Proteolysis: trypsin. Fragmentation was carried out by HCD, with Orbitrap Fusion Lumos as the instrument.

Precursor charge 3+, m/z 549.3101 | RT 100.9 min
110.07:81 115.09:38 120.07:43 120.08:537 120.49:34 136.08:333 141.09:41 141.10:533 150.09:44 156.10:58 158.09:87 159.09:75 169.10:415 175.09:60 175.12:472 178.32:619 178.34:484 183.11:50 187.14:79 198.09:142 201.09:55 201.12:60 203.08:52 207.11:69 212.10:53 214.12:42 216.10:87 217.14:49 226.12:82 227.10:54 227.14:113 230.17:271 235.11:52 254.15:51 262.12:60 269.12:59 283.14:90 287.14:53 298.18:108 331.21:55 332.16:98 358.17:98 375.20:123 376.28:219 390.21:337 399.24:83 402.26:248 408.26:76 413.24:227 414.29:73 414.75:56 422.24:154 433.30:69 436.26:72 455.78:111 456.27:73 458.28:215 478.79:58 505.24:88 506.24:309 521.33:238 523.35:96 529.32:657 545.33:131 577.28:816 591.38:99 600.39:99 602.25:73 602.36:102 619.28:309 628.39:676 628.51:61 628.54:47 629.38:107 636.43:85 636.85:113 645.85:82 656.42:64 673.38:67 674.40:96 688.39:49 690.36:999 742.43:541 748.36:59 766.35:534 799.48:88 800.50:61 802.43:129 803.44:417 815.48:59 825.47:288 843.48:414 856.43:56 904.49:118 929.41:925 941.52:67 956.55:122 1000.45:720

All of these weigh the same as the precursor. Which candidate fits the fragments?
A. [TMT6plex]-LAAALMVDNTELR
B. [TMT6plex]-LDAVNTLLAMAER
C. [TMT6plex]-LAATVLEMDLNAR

Choice B, [TMT6plex]-LDAVNTLLAMAER.

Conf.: very strong, 99%
Labelled peaks:
158.09: y1-NH3
175.12: y1
230.17: intact tag
287.14: y2-NH3
358.17: y3-NH3
375.20: y3
458.28: b2
506.24: y4
529.32: b3
577.28: y5
600.39: a4
628.39: b4
690.36: y6
742.43: b5
803.44: y7
815.48: a6
825.47: b6-H2O
843.48: b6
904.49: y8